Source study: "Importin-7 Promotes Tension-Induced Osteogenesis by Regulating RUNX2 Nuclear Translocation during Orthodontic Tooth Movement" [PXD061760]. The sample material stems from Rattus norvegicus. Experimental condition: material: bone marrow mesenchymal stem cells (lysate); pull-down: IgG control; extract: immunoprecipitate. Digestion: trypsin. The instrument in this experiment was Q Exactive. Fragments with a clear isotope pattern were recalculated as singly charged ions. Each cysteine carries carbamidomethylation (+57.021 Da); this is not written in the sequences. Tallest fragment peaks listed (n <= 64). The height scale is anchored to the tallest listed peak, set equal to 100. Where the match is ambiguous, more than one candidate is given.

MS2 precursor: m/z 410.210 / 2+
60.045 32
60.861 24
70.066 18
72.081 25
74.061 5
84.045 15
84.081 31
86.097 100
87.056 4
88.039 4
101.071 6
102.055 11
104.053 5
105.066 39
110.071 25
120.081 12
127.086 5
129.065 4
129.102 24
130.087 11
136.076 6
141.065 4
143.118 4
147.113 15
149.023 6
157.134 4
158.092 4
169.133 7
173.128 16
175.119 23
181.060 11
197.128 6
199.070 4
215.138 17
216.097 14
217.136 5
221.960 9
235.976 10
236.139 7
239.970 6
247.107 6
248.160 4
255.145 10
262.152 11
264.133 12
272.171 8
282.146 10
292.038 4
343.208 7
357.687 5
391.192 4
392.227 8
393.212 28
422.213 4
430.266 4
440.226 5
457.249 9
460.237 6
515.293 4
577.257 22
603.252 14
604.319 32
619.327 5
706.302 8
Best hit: SQFNAPR - almost certain
Modifications: none | Chemical formula: C35H54N12O11 | Theoretical neutral mass: 818.4035 Da | From protein: Caprin-1 (Caprin1, Q5M9G3) | Measured neutral mass: 818.405 Da | Residues whose order the peaks leave open: S1-Q2
Ions assigned:
60.045 32 a1
60.861 24 none
70.066 18 Imm-P
72.081 25 none
74.061 5 none
84.045 15 Imm-Q-NH3
84.081 31 none
86.097 100 none
87.056 4 Imm-N
88.039 4 none
101.071 6 Imm-Q
102.055 11 none
104.053 5 none
105.066 39 none
110.071 25 none
120.081 12 Imm-F
127.086 5 none
129.065 4 none
129.102 24 none
130.087 11 none
136.076 6 none
141.065 4 none
143.118 4 none
147.113 15 none
149.023 6 none
157.134 4 none
158.092 4 y1-NH3
169.133 7 none
173.128 16 none
175.119 23 y1
181.060 11 none
197.128 6 none
199.070 4 b2-NH3
215.138 17 none
216.097 14 b2
217.136 5 none
221.960 9 none
235.976 10 none
236.139 7 none
239.970 6 none
247.107 6 none
248.160 4 none
255.145 10 y2-NH3
262.152 11 none
264.133 12 none
272.171 8 y2
282.146 10 none
292.038 4 none
343.208 7 y3
357.687 5 none
391.192 4 none
392.227 8 none
393.212 28 none
422.213 4 none
430.266 4 none
440.226 5 y4-NH3
457.249 9 y4
460.237 6 none
515.293 4 none
577.257 22 none
603.252 14 none
604.319 32 y5
619.327 5 none
706.302 8 none